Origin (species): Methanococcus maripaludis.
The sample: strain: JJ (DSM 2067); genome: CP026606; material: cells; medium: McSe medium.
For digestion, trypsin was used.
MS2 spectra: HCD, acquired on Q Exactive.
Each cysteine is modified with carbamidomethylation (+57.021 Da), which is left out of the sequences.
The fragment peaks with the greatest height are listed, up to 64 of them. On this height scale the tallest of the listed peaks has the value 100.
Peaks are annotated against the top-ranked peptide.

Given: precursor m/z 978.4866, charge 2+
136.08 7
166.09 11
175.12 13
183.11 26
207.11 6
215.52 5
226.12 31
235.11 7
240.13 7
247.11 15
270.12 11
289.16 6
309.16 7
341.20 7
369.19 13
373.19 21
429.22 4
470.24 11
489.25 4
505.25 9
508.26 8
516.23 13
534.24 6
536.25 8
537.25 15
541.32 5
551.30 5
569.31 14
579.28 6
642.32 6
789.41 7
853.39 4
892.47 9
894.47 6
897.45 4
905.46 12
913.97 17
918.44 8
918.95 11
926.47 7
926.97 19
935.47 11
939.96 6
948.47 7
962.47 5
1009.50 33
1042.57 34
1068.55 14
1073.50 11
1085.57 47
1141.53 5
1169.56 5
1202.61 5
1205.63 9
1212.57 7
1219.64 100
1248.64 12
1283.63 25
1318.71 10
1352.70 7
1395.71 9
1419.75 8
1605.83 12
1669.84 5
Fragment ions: y1 +R = 175.12; y2 +N = 289.16; y4 +AE = 489.25; y10 = 1085.57; y11 +Y = 1248.64; y12 +F = 1395.71; b2 +AY = 235.11; y10-NH3 = 1068.55; b7-H2O = 853.39; a2 = 207.11; Imm-Y = 136.08
Call: AYTPQFYPGATK[Carbamyl]VAENR
Reliability: 35%
Neutral mass: 1954.959 Da